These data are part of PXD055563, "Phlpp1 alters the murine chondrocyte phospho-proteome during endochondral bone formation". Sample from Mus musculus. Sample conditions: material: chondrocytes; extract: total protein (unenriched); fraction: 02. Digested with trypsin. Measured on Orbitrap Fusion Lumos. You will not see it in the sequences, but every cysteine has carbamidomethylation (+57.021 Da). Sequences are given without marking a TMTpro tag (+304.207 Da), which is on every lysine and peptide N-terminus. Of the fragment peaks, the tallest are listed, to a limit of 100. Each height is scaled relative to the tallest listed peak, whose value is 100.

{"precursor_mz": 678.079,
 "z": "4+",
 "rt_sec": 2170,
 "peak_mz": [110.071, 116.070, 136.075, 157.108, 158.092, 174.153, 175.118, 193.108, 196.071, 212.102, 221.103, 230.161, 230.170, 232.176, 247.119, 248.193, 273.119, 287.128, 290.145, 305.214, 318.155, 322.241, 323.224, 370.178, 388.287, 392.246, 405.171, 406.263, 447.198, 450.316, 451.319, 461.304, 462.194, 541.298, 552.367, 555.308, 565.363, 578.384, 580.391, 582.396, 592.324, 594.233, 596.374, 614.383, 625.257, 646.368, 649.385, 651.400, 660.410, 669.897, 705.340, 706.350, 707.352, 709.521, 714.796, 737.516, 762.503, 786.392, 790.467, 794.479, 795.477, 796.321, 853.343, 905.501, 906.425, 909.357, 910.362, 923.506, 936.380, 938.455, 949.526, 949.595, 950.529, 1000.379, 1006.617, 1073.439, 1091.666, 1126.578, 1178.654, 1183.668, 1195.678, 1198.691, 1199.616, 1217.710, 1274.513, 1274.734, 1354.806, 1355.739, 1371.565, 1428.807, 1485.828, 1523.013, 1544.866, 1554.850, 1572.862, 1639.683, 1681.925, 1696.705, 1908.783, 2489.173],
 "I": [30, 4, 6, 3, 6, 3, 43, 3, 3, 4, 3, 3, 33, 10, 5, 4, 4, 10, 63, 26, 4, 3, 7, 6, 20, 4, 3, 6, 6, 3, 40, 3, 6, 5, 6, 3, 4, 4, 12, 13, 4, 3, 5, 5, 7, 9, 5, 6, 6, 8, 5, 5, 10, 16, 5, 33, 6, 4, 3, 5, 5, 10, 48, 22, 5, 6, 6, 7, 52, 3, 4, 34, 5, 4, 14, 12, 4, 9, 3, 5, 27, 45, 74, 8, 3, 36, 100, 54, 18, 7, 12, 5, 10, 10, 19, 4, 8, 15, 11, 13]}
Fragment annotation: 110.071 is imm H, 136.075 is imm Y, 157.108 is y(1)-18, 158.092 is y(1)-17, 175.118 is y(1), 212.102 is int GPG, 273.119 is y(2)-17, 290.145 is y(2), 305.214 is cleaved tag, 405.171 is y(3), 462.194 is y(4), 625.257 is y(5), 709.521 is a(1), 737.516 is b(1), 796.321 is y(7), 853.343 is y(8), 936.380 is y(9)-64, 949.595 is b(3), 1000.379 is y(9), 1006.617 is b(4), 1073.439 is y(10)-64, 1217.710 is b(7), 1274.513 is y(13)-64, 1274.734 is b(8), 1371.565 is y(14)-64, 1428.807 is b(10), 1485.828 is b(11), 1544.866 is a(12), 1554.850 is b(12)-18, 1572.862 is b(12), 1639.683 is y(18)-64, 1696.705 is y(19)-64, 1908.783 is y(21)-64
Likeliest peptide: KPDGPGGGPGGSHM(+15.99)GGNYGDDR (prob. 99%)
Modifications: oxidation on M14
Chemical formula: C100[13C]14H175N31[15N]4O39S
Theoretical neutral mass: 2708.2858 Da
Bonds covered: 16 of 21
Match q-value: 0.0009
Measured neutral mass: 2708.287 Da
Peptide ends: one end was not made by the enzyme
Order not fixed by the main ion series: P2-D3, P5-G7, P9-G10, G16-N17